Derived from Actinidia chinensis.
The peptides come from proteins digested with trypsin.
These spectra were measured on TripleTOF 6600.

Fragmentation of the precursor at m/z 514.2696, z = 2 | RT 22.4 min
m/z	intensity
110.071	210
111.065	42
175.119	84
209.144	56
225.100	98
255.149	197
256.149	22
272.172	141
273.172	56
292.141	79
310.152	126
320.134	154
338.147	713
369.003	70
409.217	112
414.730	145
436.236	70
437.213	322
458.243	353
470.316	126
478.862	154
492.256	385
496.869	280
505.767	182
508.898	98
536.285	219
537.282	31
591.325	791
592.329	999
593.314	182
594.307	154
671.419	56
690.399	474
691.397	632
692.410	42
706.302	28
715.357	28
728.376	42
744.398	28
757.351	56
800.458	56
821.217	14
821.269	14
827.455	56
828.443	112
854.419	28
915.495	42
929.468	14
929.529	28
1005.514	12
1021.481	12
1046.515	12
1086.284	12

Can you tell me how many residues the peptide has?
9 residues.

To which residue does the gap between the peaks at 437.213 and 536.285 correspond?
The gap comes to 99.072. The residue that fits is valine (V), residue mass 99.068.

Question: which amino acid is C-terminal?
Arginine, i.e. R.

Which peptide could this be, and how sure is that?
(ac)-ASHVVGYPR
Certainty: 99%

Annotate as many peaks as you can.
y1 +R: 175.119
y2 +P: 272.172
y4 +GY: 492.256
y5 +V: 591.325
y6 +V: 690.399
y7 +H: 827.455
b3 +(ac)-ASH: 338.147
b4 +V: 437.213
b5 +V: 536.285
b6 +G: 593.314
y2-NH3: 255.149
b3-H2O: 320.134
a3: 310.152
a4: 409.217
int. SH: 225.100
imm H: 110.071

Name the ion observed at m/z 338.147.
The signal at m/z 338.147 is annotated b3: the first 3 residues (ASH), charge 1+.

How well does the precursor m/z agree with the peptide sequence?
Expected m/z 514.2696; deviation 0.0 ppm.

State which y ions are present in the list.
y1, y2, y4, y5, y6 and y7.